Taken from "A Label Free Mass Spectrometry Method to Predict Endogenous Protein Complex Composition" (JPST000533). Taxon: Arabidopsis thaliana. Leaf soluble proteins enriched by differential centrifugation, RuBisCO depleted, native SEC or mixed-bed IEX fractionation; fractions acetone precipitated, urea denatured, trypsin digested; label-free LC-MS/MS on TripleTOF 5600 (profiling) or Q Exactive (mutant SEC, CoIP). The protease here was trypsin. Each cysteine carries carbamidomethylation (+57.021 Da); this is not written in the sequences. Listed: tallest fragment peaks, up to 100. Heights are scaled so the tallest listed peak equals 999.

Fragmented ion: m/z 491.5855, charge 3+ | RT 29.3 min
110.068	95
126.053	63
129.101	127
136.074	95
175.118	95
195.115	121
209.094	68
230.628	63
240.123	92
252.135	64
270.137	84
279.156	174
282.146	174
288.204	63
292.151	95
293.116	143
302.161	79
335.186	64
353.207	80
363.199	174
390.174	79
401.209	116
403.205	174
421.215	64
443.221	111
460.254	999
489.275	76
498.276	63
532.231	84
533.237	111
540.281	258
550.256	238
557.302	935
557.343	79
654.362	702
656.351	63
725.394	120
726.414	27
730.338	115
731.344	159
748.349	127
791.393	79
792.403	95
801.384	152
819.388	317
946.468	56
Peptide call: KYEEPTAPPPSTR
Probability correct: 99%
Mods: none
Chemical formula: C65H101N17O22
Calculated monoisotopic mass: 1471.7307 Da
Cleavages seen: 8 of 12
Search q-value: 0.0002
Precursor neutral mass: 1471.735 Da
Peak assignments: [(175.118, "y1"), (363.199, "y3"), (460.254, "y4"), (230.628, "y4(2+)"), (557.302, "y5"), (279.156, "y5(2+)"), (654.362, "y6"), (725.394, "y7"), (421.215, "b3"), (550.256, "b4"), (748.349, "b6"), (819.388, "b7"), (443.221, "y4-NH3"), (540.281, "y5-NH3"), (403.205, "b3-H2O"), (532.231, "b4-H2O"), (730.338, "b6-H2O"), (801.384, "b7-H2O"), (791.393, "a7"), (195.115, "internal-PP"), (282.146, "internal-PPS"), (293.116, "internal-YE"), (136.074, "immonium Y")]